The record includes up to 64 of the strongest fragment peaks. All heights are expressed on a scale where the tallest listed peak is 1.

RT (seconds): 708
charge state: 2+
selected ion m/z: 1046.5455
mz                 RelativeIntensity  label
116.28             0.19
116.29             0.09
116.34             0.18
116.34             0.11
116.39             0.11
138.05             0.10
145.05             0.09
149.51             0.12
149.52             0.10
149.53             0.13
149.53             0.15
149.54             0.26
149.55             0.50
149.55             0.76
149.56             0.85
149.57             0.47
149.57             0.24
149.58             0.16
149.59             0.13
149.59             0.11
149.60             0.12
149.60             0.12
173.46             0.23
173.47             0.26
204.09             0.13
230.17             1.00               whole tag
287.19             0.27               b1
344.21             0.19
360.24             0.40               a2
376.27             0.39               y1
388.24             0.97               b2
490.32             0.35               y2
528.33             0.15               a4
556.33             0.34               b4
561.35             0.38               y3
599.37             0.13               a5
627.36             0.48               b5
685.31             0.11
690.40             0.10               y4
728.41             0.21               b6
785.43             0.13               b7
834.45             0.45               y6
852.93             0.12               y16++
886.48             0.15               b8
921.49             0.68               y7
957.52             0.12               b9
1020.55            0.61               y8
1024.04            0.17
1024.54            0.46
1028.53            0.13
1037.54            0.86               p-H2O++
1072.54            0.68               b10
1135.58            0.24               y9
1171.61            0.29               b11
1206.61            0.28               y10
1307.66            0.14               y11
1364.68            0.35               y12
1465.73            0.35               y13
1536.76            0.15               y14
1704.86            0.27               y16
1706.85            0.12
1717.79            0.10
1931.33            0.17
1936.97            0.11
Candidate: (+229.16)-GTPAATGTADVSGSEANK(+229.16) - near certain
Elemental formula: C81[13C]8H148N22[15N]2O33
Calculated mass: 2091.0850 Da
Mass error: -4.1 ppm
Matched intensity: 60%
Bonds covered: 15 of 17
Species: Chaetomium thermophilum
Observed mass: 2091.076 Da

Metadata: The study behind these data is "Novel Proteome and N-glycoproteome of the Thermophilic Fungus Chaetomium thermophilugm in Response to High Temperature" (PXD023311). Origin (species): Thermochaetoides thermophila. Recorded for this sample: strain: CGMCC 3.17990; material: mycelium; medium: CCM medium; time: 3 days growth; temperature: 30, 50 and 55 °C mixed in one TMT set; fraction: 8. Proteolysis: trypsin. Instrument: Q Exactive Plus (fragmentation by HCD).